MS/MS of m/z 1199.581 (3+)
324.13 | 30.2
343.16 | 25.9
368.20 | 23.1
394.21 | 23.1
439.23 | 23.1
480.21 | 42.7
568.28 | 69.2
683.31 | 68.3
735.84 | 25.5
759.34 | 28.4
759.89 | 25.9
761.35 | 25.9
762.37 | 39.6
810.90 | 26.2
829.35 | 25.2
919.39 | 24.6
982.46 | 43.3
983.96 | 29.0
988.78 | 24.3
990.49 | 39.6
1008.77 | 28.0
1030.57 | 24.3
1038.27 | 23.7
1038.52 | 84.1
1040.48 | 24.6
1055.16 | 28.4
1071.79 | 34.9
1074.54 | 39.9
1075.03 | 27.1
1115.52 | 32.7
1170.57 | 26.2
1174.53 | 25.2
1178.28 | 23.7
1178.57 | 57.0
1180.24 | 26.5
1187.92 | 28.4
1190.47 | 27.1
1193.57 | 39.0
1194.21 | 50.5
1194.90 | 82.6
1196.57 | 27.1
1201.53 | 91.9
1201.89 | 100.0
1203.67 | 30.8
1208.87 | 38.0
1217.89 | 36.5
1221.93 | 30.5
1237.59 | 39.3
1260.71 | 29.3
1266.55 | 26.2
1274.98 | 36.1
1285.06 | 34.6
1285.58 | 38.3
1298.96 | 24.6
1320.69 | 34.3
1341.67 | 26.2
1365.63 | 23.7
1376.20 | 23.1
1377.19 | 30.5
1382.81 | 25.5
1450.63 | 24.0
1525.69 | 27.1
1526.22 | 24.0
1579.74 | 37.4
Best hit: no reliable match
Precursor neutral mass: 3595.721 Da

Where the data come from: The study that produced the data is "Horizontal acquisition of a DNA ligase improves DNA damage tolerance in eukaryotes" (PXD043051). This one is from Adineta vaga. Sample details: material: whole animal soluble protein extract. The digesting enzyme was trypsin. The instrument used was timsTOF Pro.